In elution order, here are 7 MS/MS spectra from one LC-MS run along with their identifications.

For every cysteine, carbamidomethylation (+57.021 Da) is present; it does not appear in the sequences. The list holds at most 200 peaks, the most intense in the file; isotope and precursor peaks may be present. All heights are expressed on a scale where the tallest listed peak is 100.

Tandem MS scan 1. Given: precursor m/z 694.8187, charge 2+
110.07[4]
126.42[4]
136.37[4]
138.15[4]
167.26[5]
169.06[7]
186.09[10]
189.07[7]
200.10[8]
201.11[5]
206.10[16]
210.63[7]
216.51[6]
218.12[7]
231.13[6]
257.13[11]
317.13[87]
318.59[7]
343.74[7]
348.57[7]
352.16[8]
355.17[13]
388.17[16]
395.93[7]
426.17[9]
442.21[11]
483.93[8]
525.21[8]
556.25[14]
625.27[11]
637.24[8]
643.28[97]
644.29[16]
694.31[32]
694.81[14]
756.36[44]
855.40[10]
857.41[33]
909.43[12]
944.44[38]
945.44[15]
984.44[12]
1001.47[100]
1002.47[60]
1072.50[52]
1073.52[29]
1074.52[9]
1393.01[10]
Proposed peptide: MGQAGSTISNSHAQ
Est. probability: 0.99
Other candidates: nothing close
Molecular formula: C54H89N19O22S
Protein's organism: Homo sapiens
Peak annotations:
1001.47 y10
643.28 y6
317.13 b3
1072.50 y11
756.36 y7
944.44 y9
857.41 y8
388.17 b4
644.29 y6 isotope
556.25 y5
355.17 y3
984.44 y10-NH3
257.13 int. GQA
625.27 y6-H2O
442.21 y4
186.09 int. GQ
426.17 int. SNSH
200.10 y2-H2O
189.07 b2
218.12 y2
110.07 immonium H

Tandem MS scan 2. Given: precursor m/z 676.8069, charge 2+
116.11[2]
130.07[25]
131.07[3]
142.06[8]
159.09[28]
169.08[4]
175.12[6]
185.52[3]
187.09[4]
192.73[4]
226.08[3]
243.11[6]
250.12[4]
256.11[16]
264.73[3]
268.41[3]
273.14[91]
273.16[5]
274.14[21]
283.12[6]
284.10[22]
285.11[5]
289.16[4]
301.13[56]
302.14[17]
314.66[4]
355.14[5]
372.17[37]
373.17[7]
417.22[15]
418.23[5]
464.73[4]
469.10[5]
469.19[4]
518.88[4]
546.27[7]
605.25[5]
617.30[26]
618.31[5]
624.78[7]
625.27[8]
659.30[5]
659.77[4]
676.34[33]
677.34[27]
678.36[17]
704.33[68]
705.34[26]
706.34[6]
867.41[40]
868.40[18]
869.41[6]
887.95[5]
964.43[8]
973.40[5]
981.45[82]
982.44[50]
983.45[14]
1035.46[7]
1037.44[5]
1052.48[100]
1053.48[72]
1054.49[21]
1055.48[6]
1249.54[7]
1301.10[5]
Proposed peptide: NWANYSAEQNR
Est. probability: 0.99
Other candidates: nothing close
Molecular formula: C57H81N19O20
Protein's organism: Homo sapiens
Peak annotations:
1052.48 y9
273.14 a2
981.45 y8
1053.48 y9 isotope
704.33 y6
301.13 b2
982.44 y8 isotope
867.41 y7
372.17 b3
159.09 immonium W
617.30 y5
705.34 y6 isotope
284.10 b2-NH3
274.14 a2 isotope
1054.49 y9 2nd isotope
868.40 y7 isotope
302.14 b2 isotope
417.22 y3
983.45 y8 2nd isotope
964.43 y8-NH3
546.27 y4
373.17 b3 isotope
1035.46 y9-NH3
243.11 int. QN
283.12 b2-H2O
175.12 y1
869.41 y7 2nd isotope
1055.48 y9 3rd isotope
285.11 b2-NH3 isotope
618.31 y5 isotope
355.14 b3-NH3
469.19 b4-NH3
289.16 y2

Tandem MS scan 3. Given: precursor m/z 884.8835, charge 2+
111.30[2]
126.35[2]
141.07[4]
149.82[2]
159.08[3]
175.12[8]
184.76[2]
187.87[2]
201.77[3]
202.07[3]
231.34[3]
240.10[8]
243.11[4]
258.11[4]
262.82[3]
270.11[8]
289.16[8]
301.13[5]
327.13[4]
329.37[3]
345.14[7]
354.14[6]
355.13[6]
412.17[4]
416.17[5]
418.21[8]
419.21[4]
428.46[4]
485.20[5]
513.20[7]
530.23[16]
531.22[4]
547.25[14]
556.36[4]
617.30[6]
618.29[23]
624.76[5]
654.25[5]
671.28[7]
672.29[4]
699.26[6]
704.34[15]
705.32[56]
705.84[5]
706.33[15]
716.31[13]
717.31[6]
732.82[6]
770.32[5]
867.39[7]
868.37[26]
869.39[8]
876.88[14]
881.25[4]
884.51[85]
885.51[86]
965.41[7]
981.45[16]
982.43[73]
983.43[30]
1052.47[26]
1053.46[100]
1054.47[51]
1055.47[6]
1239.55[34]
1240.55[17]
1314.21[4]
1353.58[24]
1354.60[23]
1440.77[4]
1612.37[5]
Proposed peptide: ASEQNWANYSAEQ(deam)NR
Est. probability: 0.90
Other candidates: ASEQNWANYSAEQN(deam)R - 0.05
Molecular formula: C73H105N23O29
Protein's organism: Homo sapiens
Peak annotations (best match):
1053.46 y9
982.43 y8
705.32 y6
1054.47 y9 isotope
1239.55 y10
983.43 y8 isotope
1353.58 y11
1354.60 y11 isotope
618.29 y5
1240.55 y10 isotope
530.23 b5
706.33 y6 isotope
547.25 y4
716.31 b6
418.21 y3
289.16 y2
240.10 int. EQ-H2O
270.11 b3-H2O
175.12 y1
965.41 y8-NH3
513.20 b5-NH3
345.14 int. SEQ
732.82 y12-NH3++
717.31 b6 isotope
1055.47 y9 2nd isotope
301.13 int. NW
770.32 b7-NH3
416.17 b4
419.21 y3 isotope
258.11 int. EQ
243.11 int. QN
141.07 b2-H2O
159.08 b2

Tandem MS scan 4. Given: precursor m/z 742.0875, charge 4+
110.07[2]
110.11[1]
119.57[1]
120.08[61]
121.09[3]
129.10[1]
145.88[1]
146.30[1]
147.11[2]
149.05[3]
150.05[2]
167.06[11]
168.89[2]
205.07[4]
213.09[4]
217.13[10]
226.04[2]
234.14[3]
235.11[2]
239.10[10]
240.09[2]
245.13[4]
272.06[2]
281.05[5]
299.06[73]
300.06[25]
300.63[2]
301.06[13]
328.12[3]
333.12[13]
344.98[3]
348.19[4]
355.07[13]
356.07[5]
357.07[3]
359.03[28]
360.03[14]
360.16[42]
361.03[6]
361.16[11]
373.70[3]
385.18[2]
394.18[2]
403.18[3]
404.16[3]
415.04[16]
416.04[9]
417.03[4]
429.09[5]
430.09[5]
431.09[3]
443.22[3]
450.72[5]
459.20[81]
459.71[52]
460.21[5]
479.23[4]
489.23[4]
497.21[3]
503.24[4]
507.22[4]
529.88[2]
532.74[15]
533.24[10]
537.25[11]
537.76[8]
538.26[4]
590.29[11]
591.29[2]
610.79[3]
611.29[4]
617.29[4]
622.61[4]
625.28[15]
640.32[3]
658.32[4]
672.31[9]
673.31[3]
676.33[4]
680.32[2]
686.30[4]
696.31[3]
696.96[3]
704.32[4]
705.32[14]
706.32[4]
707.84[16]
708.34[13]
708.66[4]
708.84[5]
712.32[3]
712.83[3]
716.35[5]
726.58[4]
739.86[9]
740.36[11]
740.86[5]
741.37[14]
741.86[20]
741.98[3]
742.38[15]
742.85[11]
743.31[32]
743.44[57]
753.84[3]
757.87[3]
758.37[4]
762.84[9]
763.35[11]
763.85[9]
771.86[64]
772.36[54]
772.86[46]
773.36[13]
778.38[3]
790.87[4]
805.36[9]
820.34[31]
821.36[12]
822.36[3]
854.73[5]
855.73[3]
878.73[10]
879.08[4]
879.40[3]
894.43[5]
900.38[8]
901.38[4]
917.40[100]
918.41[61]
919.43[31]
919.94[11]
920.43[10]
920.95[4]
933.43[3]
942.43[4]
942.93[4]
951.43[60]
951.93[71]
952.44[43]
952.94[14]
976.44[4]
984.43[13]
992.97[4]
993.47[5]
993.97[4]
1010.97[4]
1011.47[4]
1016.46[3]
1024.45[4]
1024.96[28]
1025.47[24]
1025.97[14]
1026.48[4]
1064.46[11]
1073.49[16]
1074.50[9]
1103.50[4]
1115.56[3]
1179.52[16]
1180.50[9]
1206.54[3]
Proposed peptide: RM(ox)GQAGSTISNSHAQPFDFPDDNQNSK
Est. probability: 0.99
Other candidates: nothing close
Molecular formula: C122H185N39O46S
Protein's organism: Homo sapiens
Peak annotations:
917.40 y8
459.20 y8++
951.93 b18++ isotope
771.86 b15++
120.08 immonium F
918.41 y8 isotope
951.43 b18++
772.36 b15++ isotope
459.71 y8++ isotope
772.86 b15++ 2nd isotope
952.44 b18++ 2nd isotope
360.16 int. PFD
820.34 y7
1024.96 b19++
1025.47 b19++ isotope
707.84 b14++
1179.52 b22-H2O++
1073.49 b20++
532.74 y9++
1025.97 b19++ 2nd isotope
952.94 b18++ 3rd isotope
705.32 y6
741.37 b8-CH4SO
773.36 b15++ 3rd isotope
708.34 b14++ isotope
333.12 int. M(ox)GQ
361.16 int. PFD isotope
590.29 y5
1064.46 y9
763.35 b15-NH3++
533.24 y9++ isotope
217.13 int. PF-CO
805.36 b8
672.31 b13++
763.85 b15-NH3++ isotope
762.84 b15-H2O++
900.38 y8-NH3
708.84 b14++ 2nd isotope
460.21 y8++ 2nd isotope
450.72 b9-H2O++
617.29 b6
1026.48 b19++ 3rd isotope
489.23 b4
706.32 y6 isotope
901.38 y8-NH3 isotope
942.93 b18-H2O++ isotope
213.09 int. PD
686.30 b7-H2O
348.19 y3
942.43 b18-H2O++
704.32 b7
503.24 b10++
1024.45 y18++
507.22 int. PFDF
205.07 int. M(ox)G
245.13 int. PF
1206.54 b12
712.32 y12++
1016.46 b19-NH3++
328.12 int. PDD
121.09 immonium F isotope
234.14 y2
404.16 int. M(ox)GQA
640.32 b7-CH4SO
403.18 b8++
300.63 b6-NH3++
394.18 b8-H2O++
591.29 y5 isotope
110.07 immonium H
147.11 y1
129.10 y1-H2O

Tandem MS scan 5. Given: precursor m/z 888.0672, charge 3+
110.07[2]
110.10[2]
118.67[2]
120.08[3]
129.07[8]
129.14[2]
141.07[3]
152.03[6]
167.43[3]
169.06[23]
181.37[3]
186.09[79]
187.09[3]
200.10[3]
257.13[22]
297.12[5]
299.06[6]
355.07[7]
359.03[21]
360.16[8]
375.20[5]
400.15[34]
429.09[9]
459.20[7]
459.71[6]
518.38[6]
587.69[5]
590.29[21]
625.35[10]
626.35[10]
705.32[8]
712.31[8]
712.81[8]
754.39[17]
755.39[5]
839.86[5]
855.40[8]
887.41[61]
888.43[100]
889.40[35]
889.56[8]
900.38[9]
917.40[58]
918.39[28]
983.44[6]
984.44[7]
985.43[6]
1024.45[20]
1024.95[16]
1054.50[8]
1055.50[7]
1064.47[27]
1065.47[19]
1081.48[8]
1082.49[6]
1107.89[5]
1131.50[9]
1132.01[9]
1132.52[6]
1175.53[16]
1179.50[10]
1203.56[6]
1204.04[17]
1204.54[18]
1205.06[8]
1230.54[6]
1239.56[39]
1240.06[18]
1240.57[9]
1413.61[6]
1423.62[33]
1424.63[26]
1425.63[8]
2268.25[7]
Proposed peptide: GQAGSTISNSHAQPFDFPDDNQNSK
Est. probability: 0.90
Other candidates: nothing close
Molecular formula: C111H164N34O43
Protein's organism: Homo sapiens
Peak annotations:
186.09 b2
917.40 y8
1239.56 b13
1423.62 y12
1064.47 y9
1424.63 y12 isotope
169.06 b2-NH3
257.13 b3
590.29 y5
1024.45 y18++
1065.47 y9 isotope
1024.95 y18++ isotope
1179.50 y10
1131.50 y20++
900.38 y8-NH3
1132.01 y20++ isotope
1240.57 b13 isotope
360.16 int. PFD
705.32 y6
712.31 y12++
1425.63 y12 2nd isotope
712.81 y12++ isotope
129.07 int. AG
459.20 y8++
1203.56 y22++
1230.54 y23-NH3++
1132.52 y20++ 2nd isotope
459.71 y8++ isotope
297.12 b4-NH3
187.09 b2 isotope
120.08 immonium F
110.07 immonium H

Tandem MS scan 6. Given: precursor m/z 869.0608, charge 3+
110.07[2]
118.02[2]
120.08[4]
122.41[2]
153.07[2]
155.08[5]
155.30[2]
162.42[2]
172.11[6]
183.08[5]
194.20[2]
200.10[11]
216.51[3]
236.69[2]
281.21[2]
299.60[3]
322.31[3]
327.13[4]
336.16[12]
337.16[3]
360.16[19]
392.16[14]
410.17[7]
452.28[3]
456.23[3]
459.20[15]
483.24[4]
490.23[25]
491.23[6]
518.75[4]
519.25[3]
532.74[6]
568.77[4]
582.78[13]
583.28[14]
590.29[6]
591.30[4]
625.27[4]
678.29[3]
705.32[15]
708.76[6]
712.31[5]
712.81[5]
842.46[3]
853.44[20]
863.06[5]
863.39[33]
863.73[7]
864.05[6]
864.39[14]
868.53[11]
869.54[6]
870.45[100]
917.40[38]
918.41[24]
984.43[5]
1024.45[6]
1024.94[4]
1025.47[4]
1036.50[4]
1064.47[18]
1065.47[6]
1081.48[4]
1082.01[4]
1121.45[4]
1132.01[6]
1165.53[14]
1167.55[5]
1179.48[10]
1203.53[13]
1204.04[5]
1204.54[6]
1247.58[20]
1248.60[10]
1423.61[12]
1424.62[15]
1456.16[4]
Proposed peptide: QAGSTISNSHAQPFDFPDDNQNSK
Est. probability: 0.90
Other candidates: nothing close
Molecular formula: C109H161N33O42
Protein's organism: Homo sapiens
Peak annotations:
917.40 y8
863.39 precursor-NH3+++
918.41 y8 isotope
360.16 int. PFD
1064.47 y9
1424.62 y12 isotope
705.32 y6
459.20 y8++
864.39 precursor-NH3+++ 3rd isotope
1165.53 b12-NH3
583.28 b12-NH3++
1203.53 y22++
582.78 b12-H2O++
1423.61 y12
200.10 b2
1179.48 y10
863.73 precursor-NH3+++ isotope
864.05 precursor-NH3+++ 2nd isotope
1024.45 y18++
1065.47 y9 isotope
590.29 y5
172.11 a2
1204.54 y22++ 2nd isotope
532.74 y9++
712.31 y12++
712.81 y12++ isotope
863.06 precursor-H2O+++
1204.04 y22++ isotope
183.08 b2-NH3
518.75 b11-H2O++
1036.50 b11-H2O
120.08 immonium F
591.30 y5 isotope
327.13 b4-NH3
483.24 b10-H2O++
337.16 int. HAQ
110.07 immonium H

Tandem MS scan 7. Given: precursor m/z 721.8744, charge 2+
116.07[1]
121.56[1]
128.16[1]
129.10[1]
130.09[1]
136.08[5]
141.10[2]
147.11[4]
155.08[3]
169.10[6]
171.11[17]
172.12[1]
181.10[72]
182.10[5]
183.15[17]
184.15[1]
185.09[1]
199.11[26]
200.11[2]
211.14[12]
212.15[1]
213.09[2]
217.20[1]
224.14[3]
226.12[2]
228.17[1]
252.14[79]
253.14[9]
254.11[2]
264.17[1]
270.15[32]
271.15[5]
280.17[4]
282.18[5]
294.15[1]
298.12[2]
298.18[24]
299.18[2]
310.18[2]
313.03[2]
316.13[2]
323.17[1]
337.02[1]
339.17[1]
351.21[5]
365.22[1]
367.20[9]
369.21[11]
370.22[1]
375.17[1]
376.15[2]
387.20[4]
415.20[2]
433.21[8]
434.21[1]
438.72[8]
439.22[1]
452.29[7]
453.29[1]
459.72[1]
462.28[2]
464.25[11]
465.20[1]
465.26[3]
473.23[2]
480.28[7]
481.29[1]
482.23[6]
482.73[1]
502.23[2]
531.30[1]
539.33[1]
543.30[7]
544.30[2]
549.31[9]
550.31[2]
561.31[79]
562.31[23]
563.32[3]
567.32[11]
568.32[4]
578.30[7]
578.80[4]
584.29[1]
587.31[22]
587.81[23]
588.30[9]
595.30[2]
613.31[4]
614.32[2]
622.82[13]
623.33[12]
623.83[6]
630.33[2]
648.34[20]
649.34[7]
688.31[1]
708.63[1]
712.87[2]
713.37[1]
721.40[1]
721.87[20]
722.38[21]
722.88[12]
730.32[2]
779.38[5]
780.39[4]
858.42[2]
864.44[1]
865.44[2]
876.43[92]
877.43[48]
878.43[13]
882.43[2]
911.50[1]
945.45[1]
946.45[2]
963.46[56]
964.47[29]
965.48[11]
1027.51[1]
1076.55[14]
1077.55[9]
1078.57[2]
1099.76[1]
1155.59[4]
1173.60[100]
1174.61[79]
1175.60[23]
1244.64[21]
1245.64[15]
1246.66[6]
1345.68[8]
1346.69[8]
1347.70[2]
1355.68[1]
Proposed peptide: PTAPLSPMSPPGYK
Est. probability: 0.99
Other candidates: nothing close
Molecular formula: C66H103N15O19S
Protein's organism: Homo sapiens
Peak annotations:
1173.60 y11
876.43 y8
561.31 y5
252.14 b3-H2O
1174.61 y11 isotope
181.10 b2-H2O
963.46 y9
877.43 y8 isotope
270.15 b3
964.47 y9 isotope
199.11 b2
298.18 int. PLS
562.31 y5 isotope
587.81 y11++ isotope
1175.60 y11 2nd isotope
587.31 y11++
722.38 precursor++ isotope
1244.64 y12
721.87 precursor++
648.34 y6
171.11 a2
183.15 int. PL-CO
1245.64 y12 isotope
1076.55 b11
622.82 y12++
878.43 y8 2nd isotope
722.88 precursor++ 2nd isotope
211.14 int. PL
623.33 y12++ isotope
464.25 y4
369.21 int. APLS
965.48 y9 2nd isotope
367.20 b4
549.31 b6-H2O
1077.55 b11 isotope
253.14 b3-H2O isotope
1346.69 y13 isotope
438.72 y8++
1345.68 y13
649.34 y6 isotope
480.28 b5
578.30 y11-H2O++
169.10 int. AP
482.23 y9++
623.83 y12++ 2nd isotope
282.18 int. APL
271.15 b3 isotope
779.38 y7
136.08 immonium Y
182.10 b2-H2O isotope
780.39 y7 isotope
578.80 y11-H2O++ isotope
280.17 int. PLS-H2O
613.31 int. PLSPMS
147.11 y1
1155.59 y11-H2O
155.08 int. PG
465.26 y4 isotope
141.10 int. AP-CO
1347.70 y13 2nd isotope
550.31 b6-H2O isotope
299.18 int. PLS isotope
310.18 y2
462.28 b5-H2O
473.23 y9-H2O++
298.12 int. SPM-H2O
858.42 y8-H2O
316.13 int. SPM
200.11 b2 isotope
415.20 int. PPGY
630.33 y6-H2O
712.87 precursor-H2O++
864.44 b9-H2O
481.29 b5 isotope
713.37 precursor-H2O++ isotope
439.22 y8++ isotope
482.73 y9++ isotope
129.10 y1-H2O
370.22 int. APLS isotope
212.15 int. PL isotope
339.17 int. SPPG
945.45 y9-H2O
130.09 y1-NH3
185.09 int. SP
184.15 int. PL-CO isotope
172.12 a2 isotope

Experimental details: Sample origin: Homo sapiens. Fragmentation mode: HCD.